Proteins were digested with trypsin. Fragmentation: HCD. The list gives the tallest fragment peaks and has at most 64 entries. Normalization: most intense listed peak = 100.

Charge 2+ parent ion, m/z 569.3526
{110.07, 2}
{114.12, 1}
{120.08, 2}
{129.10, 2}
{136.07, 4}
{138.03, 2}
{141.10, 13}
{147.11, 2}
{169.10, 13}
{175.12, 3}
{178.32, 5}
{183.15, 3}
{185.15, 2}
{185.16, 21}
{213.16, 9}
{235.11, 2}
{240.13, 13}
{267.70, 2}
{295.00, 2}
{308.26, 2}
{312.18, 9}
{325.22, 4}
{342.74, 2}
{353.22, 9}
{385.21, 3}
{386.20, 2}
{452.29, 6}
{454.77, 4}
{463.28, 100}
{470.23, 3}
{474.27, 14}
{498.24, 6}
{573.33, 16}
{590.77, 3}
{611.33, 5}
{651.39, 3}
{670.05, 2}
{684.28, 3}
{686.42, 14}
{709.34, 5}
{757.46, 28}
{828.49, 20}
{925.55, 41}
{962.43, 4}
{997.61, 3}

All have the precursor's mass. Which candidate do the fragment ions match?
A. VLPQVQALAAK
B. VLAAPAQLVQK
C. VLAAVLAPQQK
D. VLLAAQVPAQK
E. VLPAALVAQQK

E, sequence VLPAALVAQQK. In terms of matched b and y ions, the counts are 5 for A, 7 for B, 4 for C, 4 for D and 10 for E.

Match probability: 99%
Labelled peaks:
y9^2 463.28
y9 925.55
y7 757.46
a2 185.16
y8 828.49
y5 573.33
y4 474.27
y6 686.42
internal-PA 169.10
internal-PAA 240.13
internal-PA-28 141.10
internal-LPAA 353.22
b2 213.16
b5 452.29
y9-17^2 454.77
y3-17 386.20
y1 147.11
y1-18 129.10